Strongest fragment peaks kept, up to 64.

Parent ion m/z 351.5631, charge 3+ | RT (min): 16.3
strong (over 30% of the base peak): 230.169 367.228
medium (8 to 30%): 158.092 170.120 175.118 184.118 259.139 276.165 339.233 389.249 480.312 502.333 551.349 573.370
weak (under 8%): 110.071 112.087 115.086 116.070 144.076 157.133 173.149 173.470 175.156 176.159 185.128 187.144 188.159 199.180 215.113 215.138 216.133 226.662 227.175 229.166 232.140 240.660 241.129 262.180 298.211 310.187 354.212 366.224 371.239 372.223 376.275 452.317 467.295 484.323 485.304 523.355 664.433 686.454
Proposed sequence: [+229.1629]-HLALLTR (high)
Mods: a TMT 6/10/11-plex tag on the N-terminus; Matched intensity: 84%; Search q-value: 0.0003; Taxon: Chaetomium thermophilum; Measured neutral mass: 1051.667 Da; Residues the ladder does not order: none
Interpreted peaks:
imm H	110.071
imm R-NH3	112.087
internal LA-CO	157.133
y1-NH3	158.092
y1	175.118
b1^2	184.118
internal LA	185.128
internal LT-CO	187.144
internal LL-CO	199.180
internal LT	215.138
internal LL	227.175
tag ion	230.169
b2^2	240.660
y2-NH3	259.139
y2	276.165
internal LAL	298.211
a1	339.233
b1	367.228
y3-H2O	371.239
y3-NH3	372.223
y3	389.249
a2	452.317
b2	480.312
y4-H2O	484.323
y4-NH3	485.304
y4	502.333
a3	523.355
b3	551.349
y5	573.370
b4	664.433
y6	686.454

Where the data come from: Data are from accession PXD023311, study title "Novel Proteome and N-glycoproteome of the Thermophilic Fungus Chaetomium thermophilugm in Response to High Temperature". The material is from Thermochaetoides thermophila. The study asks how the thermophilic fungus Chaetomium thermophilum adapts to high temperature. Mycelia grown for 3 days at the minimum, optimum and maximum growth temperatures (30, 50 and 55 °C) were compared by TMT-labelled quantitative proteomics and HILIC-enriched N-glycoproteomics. Sample details: strain: CGMCC 3.17990; material: mycelium; medium: CCM medium; time: 3 days growth; temperature: 30, 50 and 55 °C mixed in one TMT set; fraction: 18. Digestion was done with trypsin. Mass spectrometer Q Exactive Plus, fragmentation HCD.